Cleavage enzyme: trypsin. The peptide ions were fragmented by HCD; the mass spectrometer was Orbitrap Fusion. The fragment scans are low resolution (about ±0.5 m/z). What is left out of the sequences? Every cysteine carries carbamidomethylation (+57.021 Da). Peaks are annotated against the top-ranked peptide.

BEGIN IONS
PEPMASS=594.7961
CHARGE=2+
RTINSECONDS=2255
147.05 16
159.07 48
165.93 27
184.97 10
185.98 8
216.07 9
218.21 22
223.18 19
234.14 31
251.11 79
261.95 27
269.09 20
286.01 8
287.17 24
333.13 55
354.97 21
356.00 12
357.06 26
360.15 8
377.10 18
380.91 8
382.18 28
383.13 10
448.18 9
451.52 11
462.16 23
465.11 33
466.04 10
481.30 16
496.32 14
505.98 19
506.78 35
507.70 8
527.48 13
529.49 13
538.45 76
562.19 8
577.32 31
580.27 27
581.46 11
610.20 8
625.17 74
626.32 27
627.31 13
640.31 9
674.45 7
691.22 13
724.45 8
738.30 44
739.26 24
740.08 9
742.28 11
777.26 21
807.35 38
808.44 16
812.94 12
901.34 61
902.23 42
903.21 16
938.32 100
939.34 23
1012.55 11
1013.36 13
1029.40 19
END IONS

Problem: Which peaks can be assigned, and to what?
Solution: y1 at 147.05; y4 at 465.11; y5 at 580.27; y7 at 807.35; y8 at 938.32; y9++ at 538.45; b2 at 251.11; b3 at 382.18; b4 at 481.30; b6 at 724.45; y5-H2O at 562.19; y6-NH3 at 691.22; a2 at 223.18; y4-NH3 or b8++ at 448.18; b3 13C at 383.13; y4 13C at 466.04; y5 13C at 581.46; y7 13C at 808.44; y8 13C at 939.34

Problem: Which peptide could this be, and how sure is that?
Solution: LHMVQDGNFK
Match probability: 0.99
Other candidates: none in contention

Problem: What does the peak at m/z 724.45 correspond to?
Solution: The peak at m/z 724.45 comes from b6, that is, the first 6 residues (LHMVQD), charge 1+.